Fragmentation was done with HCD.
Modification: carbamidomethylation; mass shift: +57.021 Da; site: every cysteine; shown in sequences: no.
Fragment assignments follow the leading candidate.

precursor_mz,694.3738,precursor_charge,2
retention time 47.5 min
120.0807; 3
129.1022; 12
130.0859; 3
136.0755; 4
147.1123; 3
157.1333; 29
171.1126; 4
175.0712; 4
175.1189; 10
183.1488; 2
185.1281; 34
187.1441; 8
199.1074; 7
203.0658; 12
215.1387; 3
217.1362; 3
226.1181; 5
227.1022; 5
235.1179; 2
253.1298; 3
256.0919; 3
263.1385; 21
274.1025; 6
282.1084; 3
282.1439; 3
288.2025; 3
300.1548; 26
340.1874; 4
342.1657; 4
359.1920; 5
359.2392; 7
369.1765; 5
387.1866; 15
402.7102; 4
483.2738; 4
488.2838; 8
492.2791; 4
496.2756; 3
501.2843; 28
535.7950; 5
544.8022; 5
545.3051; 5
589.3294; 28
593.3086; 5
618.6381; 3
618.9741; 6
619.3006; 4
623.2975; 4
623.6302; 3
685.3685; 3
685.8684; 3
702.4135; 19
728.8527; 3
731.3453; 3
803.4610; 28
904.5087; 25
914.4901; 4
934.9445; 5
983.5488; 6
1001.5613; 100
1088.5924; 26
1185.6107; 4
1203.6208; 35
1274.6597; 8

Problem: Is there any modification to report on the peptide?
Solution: Nope.

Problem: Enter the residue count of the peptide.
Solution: 13 residues in total.

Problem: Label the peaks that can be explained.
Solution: y1 +R at 175.1189 | y2 +L at 288.2025 | y3 +A at 359.2392 | y4 +E at 488.2838 | y5 +T at 589.3294 | y6 +L at 702.4135 | y7 +T at 803.4610 | y8 +T at 904.5087 | y9 +P at 1001.5613 | y9^2 at 501.2843 | y10 +S at 1088.5924 | y10^2 at 544.8022 | y11 +D at 1203.6208 | y12 +A at 1274.6597 | b2 +LA at 185.1281 | b3 +D at 300.1548 | b4 +S at 387.1866 | y9-H2O at 983.5488 | y9-H2O^2 at 492.2791 | y10-H2O^2 at 535.7950 | y11-H2O at 1185.6107 | y11-H2O^2 at 593.3086 | b3-H2O at 282.1439 | b4-H2O at 369.1765 | a2 at 157.1333 | a4 at 359.1920 | prec-H2O^2 at 685.3685 | int PT-CO at 171.1126 | int DS-CO at 175.0712 | int TL-CO at 187.1441 | int PT at 199.1074 | int DS at 203.0658 | int TL at 215.1387 | int ADS-H2O at 256.0919 | int ADS at 274.1025 | y10^2 13C at 545.3051 | prec-H2O^2 13C at 685.8684

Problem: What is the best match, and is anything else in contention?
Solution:
* LADSPTTLTEALR (99%)